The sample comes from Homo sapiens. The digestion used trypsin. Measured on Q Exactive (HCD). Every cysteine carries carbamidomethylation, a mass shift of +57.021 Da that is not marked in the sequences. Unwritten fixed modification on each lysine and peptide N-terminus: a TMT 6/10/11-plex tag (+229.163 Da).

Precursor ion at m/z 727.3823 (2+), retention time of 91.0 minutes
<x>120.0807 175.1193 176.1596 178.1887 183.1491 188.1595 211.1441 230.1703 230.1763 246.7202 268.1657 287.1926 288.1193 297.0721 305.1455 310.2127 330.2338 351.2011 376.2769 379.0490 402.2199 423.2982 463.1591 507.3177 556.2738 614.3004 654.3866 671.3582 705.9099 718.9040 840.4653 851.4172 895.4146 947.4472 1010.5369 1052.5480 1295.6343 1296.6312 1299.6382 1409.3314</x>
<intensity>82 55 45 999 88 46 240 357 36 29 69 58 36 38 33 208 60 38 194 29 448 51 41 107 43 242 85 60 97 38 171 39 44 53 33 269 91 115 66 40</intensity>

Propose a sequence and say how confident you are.
GDPN(+0.98)WFMK
Assignment confidence: near certain

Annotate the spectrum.
402.2199 is b2; 230.1703 is whole tag; 1052.5480 is y6; 614.3004 is b4; 376.2769 is y1; 840.4653 is y4; 507.3177 is y2; 654.3866 is y3; 120.0807 is Imm-F; 287.1926 is b1; 947.4472 is b6

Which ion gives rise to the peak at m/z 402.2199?
At m/z 402.2199 the ion is b2, which denotes the first 2 residues (GD), charge 1+.

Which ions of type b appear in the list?
b1, b2, b4 and b6.

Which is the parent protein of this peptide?
Transgelin (TAGLN, Q01995), residues 147 to 154.